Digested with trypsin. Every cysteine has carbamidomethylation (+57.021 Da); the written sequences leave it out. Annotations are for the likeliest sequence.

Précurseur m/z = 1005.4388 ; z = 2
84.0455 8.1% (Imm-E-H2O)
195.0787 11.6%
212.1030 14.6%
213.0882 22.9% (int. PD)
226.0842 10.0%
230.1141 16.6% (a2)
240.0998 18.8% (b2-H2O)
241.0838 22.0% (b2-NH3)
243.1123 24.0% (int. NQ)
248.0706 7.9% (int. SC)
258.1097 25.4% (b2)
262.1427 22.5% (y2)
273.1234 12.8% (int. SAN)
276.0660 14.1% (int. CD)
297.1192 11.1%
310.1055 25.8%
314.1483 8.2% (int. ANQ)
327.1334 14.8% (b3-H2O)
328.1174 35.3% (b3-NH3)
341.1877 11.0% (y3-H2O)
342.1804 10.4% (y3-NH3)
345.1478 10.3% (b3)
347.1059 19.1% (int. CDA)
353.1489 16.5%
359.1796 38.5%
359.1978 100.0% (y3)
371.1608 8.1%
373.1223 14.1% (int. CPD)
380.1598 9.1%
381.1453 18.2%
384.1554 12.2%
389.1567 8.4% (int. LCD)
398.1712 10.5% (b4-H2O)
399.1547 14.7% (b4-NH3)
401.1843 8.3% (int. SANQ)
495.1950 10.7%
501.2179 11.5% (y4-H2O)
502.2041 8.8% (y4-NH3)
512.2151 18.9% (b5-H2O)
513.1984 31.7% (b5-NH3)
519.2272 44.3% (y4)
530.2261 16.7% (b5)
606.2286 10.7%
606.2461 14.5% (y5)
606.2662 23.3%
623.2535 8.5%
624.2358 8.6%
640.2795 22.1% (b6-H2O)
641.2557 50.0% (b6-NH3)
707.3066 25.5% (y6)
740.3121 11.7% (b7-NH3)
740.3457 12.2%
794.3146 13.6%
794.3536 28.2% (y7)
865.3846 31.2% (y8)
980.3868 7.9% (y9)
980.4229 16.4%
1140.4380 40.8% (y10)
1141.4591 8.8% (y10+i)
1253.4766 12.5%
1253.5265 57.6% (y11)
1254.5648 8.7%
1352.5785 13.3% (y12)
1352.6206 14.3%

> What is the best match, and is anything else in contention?
QESANQVLCDASTSCPDK (0.99)